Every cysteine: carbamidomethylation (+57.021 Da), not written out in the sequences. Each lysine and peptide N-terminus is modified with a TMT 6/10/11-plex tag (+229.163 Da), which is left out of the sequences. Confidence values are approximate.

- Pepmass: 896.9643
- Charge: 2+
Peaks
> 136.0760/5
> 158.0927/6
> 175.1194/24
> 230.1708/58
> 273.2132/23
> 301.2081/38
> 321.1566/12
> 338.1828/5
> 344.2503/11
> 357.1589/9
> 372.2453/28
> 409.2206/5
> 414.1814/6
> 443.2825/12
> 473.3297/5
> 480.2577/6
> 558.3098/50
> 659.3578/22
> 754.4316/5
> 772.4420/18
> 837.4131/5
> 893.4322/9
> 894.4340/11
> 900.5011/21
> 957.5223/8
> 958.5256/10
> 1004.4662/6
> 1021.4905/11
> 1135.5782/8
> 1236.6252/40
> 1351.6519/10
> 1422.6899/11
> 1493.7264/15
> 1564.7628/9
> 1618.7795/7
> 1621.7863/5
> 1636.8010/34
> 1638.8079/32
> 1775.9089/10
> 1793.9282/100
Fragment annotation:
y1 175.1194
y2 338.1828
y3 409.2206
y4 480.2577
y8 893.4322
y9 1021.4905
b1 301.2081
b2 372.2453
b3 443.2825
b4 558.3098
b5 659.3578
b6 772.4420
b7 900.5011
b8 957.5223
y1-NH3 158.0927
y2-NH3 321.1566
y9-NH3 1004.4662
b6-H2O 754.4316
a1 273.2132
a2 344.2503
int PMQ 357.1589
int QGPM 414.1814
imm(Y) 136.0760
tag ion 230.1708
Ranked matches:
1) AAADTLQGPMQAAYR: 0.99
Theoretical neutral mass: 1791.9141 Da
Share of listed intensity explained: 56%
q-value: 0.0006
Precursor neutral mass: 1791.914 Da

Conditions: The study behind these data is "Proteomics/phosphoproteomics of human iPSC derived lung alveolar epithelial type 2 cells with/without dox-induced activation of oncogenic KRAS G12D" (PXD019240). Taxon: Homo sapiens. Sample details: strain: iPSC line with NKX2-1 GFP and SFTPC tdTomato reporters; material: iPSC-derived alveolar epithelial type 2 cells; genotype: doxycycline-inducible KRAS G12D in AAVS1; extract: whole proteome; tmt mix: doxycycline vs vehicle. The digesting enzyme was trypsin. Instrument = Q Exactive HF-X. Charge deconvolution was applied to those fragments whose charge was readable.